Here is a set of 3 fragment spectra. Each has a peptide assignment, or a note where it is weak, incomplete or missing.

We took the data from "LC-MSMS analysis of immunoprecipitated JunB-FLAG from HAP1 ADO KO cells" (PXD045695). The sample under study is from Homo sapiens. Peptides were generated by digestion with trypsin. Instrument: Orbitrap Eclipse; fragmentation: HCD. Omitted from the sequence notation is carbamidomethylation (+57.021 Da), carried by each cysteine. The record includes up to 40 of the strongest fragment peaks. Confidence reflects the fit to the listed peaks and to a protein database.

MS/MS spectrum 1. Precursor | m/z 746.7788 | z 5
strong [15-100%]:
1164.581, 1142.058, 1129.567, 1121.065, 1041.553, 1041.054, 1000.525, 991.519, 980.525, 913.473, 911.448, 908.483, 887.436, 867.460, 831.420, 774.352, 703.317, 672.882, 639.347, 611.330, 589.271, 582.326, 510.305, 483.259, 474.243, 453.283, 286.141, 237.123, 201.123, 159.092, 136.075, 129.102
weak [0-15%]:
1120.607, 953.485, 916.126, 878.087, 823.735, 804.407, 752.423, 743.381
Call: [+42.0106]-SKGPAVGIDLGTTYSCVGVFQHGKVEIIANDQGNR
ID confidence: leaning, 80%
Identified fragments:
  136.075 immonium Y
  286.141 int GID
  474.243 y4
  483.259 b5
  582.326 b6
  589.271 y5
  611.330 b13-H2O(2+)
  639.347 b7
  703.317 y6
  743.381 p-NH3(5+)
  752.423 b8
  774.352 y7
  831.420 y15-NH3(2+)
  867.460 b9
  887.436 y8
  913.473 y16(2+)
  991.519 y18(2+)
  1000.525 y9
  1041.054 y19(2+)
  1041.553 y19(2+)+i
  1120.607 b12-H2O
  1121.065 y20(2+)
  1129.567 y10
  1164.581 y21(2+)

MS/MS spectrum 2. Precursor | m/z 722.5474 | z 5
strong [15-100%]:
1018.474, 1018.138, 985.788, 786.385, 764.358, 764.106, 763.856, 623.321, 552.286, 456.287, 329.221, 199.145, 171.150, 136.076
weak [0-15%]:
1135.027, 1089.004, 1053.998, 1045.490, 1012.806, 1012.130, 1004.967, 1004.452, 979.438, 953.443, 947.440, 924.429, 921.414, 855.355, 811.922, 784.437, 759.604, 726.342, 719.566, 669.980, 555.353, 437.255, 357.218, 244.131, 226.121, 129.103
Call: VVVSGLPPSGSWQDLKDHMREAGDVCYADVYR picked at isotope +2
ID confidence: fairly confident, 85%
Other candidates: VVVSGLPPSGSWQ[+0.9840]DLKDHMREAGDVCYADVYR picked at isotope +1 (doubtful, 5%)
The extra dalton could be deamidation or an isotope peak.
PTMs: only the fixed ones | Chemical formula: C157H240N44O50S2 | Bond coverage: 11 of 31 | Organism: Homo sapiens | Stretches of unproven order: V3-L6, G10-D17, H18-D24, V25-C26, V30-R32
Identified fragments for the first candidate:
  136.076 immonium Y
  171.150 a2
  199.145 b2
  226.121 int VSG-H2O
  244.131 int VSG
  357.218 int DLK
  437.255 y3
  552.286 y4
  555.353 b6
  623.321 y5
  786.385 y6
  921.414 y15(2+)
  924.429 y23(3+)
  953.443 y24(3+)
  985.788 y25(3+)
  1018.138 y26(3+)
  1018.474 y26(3+)+i
  1045.490 y8

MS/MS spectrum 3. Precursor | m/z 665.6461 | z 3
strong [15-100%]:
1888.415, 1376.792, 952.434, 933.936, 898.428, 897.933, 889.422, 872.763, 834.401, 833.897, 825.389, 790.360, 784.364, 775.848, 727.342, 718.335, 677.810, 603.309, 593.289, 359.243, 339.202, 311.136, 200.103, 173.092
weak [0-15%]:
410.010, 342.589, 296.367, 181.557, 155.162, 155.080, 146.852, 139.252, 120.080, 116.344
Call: EAQVNVRMDSFDEDLAR
ID confidence: confident, 99%
PTMs: none | Chemical formula: C82H131N25O31S | Error: +0.1 ppm | Bond coverage: 9 of 16 | Organism: Homo sapiens | Stretches of unproven order: E1-A2, R7-D9, S10-F11, E13-D14, L15-R17
Identified fragments:
  120.080 immonium F
  173.092 a2
  200.103 int AQ
  311.136 b3-H2O
  359.243 y3
  603.309 y5
  677.810 y11(2+)
  718.335 y6
  727.342 y12(2+)
  775.848 y13-NH3(2+)
  784.364 y13(2+)
  825.389 y14-NH3(2+)
  833.897 y14(2+)
  834.401 y14(2+)+i
  889.422 y15-NH3(2+)
  897.933 y15(2+)
  898.428 y15(2+)+i
  952.434 y8